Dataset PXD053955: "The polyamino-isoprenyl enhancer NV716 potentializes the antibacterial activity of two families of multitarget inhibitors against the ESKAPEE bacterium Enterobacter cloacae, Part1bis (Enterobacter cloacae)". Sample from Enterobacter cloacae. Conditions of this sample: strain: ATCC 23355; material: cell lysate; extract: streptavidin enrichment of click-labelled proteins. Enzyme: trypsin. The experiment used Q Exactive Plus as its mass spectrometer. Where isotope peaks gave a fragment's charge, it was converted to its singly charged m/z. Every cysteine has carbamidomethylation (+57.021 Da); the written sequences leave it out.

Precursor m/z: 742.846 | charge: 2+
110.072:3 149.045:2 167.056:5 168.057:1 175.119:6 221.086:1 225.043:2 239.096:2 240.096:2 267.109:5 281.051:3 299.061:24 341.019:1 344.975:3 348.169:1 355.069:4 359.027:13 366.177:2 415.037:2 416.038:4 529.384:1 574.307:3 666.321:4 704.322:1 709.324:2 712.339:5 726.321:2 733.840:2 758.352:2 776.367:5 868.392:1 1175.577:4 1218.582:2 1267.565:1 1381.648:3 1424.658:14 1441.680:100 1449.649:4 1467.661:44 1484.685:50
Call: HEVK(carb)GDSDENRR
Confidence: 30%
Other contenders: something else (70%)
Observed mass: 1483.677 Da
Peak identities: 110.072 = Imm-H, 175.119 = y1, 267.109 = b2, 348.169 = b3-18, 366.177 = b3, 574.307 = y4, 709.324 = b6, 733.840 = parent-18^2, 758.352 = y6-18, 776.367 = y6, 1218.582 = y10, 1484.685 = parent